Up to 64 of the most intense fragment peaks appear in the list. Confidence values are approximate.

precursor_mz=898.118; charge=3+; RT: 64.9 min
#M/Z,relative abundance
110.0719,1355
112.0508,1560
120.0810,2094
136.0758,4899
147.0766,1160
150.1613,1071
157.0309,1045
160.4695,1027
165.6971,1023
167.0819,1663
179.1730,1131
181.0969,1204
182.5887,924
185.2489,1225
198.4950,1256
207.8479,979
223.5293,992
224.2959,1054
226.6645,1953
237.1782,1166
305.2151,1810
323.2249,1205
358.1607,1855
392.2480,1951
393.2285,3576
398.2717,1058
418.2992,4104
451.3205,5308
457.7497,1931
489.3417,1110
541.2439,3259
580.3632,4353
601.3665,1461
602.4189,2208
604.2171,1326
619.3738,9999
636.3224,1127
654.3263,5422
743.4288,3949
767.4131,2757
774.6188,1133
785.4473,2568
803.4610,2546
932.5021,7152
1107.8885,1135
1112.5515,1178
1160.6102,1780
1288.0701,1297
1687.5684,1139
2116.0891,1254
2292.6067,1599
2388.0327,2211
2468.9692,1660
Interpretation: (+304.21)-LSNPSELDELMSEEAYEK(+304.21) (0.90)
Modified residues: a TMTpro tag on the N-terminus and a TMTpro tag on K18
Molecular formula: C104[13C]14H188N22[15N]4O42S
Calculated monoisotopic mass: 2691.3446 Da
Share of listed intensity explained: 45%
Protein: Glycine cleavage system H protein, mitochondrial (GCSH, P23434)
Organism: Homo sapiens
Precursor neutral mass: 2691.332 Da
Peptide ends: one end was not made by the enzyme
Order not shown by the fragments: S2-N3, P4-S5, L7-D8, E9-A15
Interpreted peaks: 619.37 is b3, 932.50 is b6, 451.32 is y1, 136.08 is imm. Y, 580.36 is y2, 418.30 is b1, 743.43 is y3, 785.45 is b5-H2O, 803.46 is b5, 358.16 is internal-ELD, 305.22 is tag ion, 1160.61 is b8, 601.37 is b3-H2O

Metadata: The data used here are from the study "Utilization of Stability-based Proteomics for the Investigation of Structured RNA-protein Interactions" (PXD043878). Sampled organism(s): Homo sapiens. The sample: strain: LNCaP; material: nuclear lysate. Peptides were generated by digestion with trypsin. Which instrument and fragmentation? Orbitrap Exploris 480 and HCD.